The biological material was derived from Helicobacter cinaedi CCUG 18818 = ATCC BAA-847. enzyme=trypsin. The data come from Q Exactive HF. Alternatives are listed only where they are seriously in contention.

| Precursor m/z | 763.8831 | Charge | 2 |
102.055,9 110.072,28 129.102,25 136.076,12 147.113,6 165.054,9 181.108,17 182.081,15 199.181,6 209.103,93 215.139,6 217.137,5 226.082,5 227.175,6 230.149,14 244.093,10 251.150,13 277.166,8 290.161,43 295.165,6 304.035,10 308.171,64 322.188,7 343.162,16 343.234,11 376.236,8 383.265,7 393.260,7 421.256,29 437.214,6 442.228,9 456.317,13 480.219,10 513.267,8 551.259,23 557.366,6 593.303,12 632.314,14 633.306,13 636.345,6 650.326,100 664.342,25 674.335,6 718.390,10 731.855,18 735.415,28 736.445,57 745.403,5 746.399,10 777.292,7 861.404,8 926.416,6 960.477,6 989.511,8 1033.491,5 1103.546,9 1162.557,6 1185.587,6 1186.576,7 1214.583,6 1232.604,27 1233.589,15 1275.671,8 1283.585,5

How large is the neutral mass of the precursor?
1525.752 Da. Working: subtract the proton mass 1.00728 from the m/z, then multiply by 2.

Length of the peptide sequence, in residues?
13 residues.

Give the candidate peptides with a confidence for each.
TKIITSESENEIY
Reliability: confident

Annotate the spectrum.
102.06	immonium E
136.08	immonium Y
182.08	y1
230.15	b2
295.17	y2
343.23	b3
456.32	b4
557.37	b5
664.34	b12-H2O^2
989.51	b9
1103.55	b10
1214.58	b11-H2O
1232.60	b11

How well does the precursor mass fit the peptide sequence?
The expected m/z is 763.8829, making the error +0.3 ppm.

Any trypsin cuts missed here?
Yes, 1; the enzyme did not cut after K2.